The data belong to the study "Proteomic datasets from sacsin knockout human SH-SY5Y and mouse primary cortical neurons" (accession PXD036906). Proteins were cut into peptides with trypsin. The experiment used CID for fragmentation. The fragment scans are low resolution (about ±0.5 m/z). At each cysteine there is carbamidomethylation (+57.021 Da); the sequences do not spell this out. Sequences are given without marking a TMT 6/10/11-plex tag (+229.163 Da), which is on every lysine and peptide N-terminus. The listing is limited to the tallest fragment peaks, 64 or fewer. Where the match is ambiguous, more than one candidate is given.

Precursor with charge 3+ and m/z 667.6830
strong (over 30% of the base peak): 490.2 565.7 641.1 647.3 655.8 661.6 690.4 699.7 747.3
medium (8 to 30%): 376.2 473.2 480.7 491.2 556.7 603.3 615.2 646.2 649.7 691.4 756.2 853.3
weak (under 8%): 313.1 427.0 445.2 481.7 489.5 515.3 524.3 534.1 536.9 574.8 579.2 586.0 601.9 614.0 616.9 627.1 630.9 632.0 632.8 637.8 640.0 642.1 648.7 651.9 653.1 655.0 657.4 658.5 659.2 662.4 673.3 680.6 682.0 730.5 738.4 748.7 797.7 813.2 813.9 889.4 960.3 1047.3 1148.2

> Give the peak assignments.
376.2 = y1, 473.2 = y2-NH3, 480.7 = b7++, 490.2 = y2, 491.2 = y2 isotope, 524.3 = b8++, 556.7 = y8++, 565.7 = b9-H2O++, 574.8 = b9++, 603.3 = y3, 647.3 = b10-H2O++, 661.6 = parent-H2O+++, 673.3 = y4-NH3, 690.4 = y4, 691.4 = y4 isotope, 699.7 = b11++, 747.3 = b12-H2O++, 756.2 = b12++, 853.3 = y5, 889.4 = b6

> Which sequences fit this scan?
VDENMAASTYSLNK
Probability correct: 0.99
Close rivals: nothing close

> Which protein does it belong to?
Protein TANC2 (Tanc2, A2A690), residues 228 to 241.